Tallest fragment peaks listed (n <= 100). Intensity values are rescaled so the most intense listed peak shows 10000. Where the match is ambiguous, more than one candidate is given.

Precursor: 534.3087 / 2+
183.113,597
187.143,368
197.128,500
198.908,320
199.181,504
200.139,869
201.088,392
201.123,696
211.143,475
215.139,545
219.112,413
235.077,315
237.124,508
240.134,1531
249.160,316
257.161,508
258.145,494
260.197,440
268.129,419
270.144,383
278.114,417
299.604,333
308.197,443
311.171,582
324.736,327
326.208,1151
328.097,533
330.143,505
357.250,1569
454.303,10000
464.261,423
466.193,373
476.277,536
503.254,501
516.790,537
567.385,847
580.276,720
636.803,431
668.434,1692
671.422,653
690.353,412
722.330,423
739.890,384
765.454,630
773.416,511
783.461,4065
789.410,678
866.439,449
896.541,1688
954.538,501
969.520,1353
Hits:
1) GNLDTLPPLK [confident]
Mods: none; Calculated monoisotopic mass: 1066.6023 Da; Precursor mass error: +0.5 ppm; Intensity explained: 57%; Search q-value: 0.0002; Organism: Chlorobaculum tepidum; Measured neutral mass: 1066.603 Da; Residues the ladder does not order: G1-N2, L9-K10
Identified fragments:
- int. TL-28, 187.143
- int. TL-18, 197.128
- int. LP, 211.143
- int. TL, 215.139
- a_3, 257.161
- y_2, 260.197
- b_3-17, 268.129
- int. LPP, 308.197
- y_6-17^2, 326.208
- y_3, 357.250
- y_4, 454.303
- y_5, 567.385
- y_6, 668.434
- y_7-18, 765.454
- y_7, 783.461
- y_8, 896.541

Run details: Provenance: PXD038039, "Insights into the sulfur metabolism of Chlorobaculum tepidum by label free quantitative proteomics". The sample originates from Chlorobaculum tepidum TLS. Sample conditions: material: extracellular sulfur globules; time: 40 hours post incubation. Cleavage enzyme: trypsin. Fragmentation mode: HCD.